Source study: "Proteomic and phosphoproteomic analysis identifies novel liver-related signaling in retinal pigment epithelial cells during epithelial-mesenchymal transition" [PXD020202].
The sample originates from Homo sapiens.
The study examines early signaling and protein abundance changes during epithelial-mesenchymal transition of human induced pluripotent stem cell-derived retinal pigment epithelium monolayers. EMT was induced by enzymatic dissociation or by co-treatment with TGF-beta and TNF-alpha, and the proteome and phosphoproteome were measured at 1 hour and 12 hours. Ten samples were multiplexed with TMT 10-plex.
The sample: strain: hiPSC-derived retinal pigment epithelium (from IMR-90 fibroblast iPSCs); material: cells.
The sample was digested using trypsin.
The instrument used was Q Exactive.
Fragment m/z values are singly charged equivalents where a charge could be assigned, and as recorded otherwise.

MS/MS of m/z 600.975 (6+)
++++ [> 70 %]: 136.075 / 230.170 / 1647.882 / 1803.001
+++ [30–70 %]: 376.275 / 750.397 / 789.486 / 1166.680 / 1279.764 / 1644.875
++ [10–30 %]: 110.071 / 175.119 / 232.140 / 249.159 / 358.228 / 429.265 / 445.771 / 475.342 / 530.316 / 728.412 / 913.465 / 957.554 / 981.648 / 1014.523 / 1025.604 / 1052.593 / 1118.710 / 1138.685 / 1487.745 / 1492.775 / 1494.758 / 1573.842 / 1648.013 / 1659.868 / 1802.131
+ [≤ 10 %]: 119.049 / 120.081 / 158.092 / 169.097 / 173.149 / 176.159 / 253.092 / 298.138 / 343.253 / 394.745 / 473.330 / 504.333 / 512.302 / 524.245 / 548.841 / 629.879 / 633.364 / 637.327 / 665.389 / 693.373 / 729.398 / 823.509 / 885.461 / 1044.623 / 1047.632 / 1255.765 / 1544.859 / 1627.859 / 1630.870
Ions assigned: 110.071: H immonium; 120.081: F immonium; 136.075: Y immonium; 230.170: cleaved tag; 298.138: int PAE; 358.228: b1; 376.275: y1; 429.265: b2; 512.302: b3-H2O; 530.316: b3; 693.373: b4; 750.397: b5; 885.461: a6; 913.465: b6; 981.648: y4; 1118.710: y5; 1255.765: y6; 1544.859: y9; 1659.868: y10
Candidate: (tmt)-QATYGYYLGNPAEFHDSSDHHTFK(tmt)K(tmt)
Probability: 99%
Also possible: none close
Elemental formula: C156[13C]12H241N38[15N]3O47; Species: Homo sapiens; Neutral mass: 3599.806 Da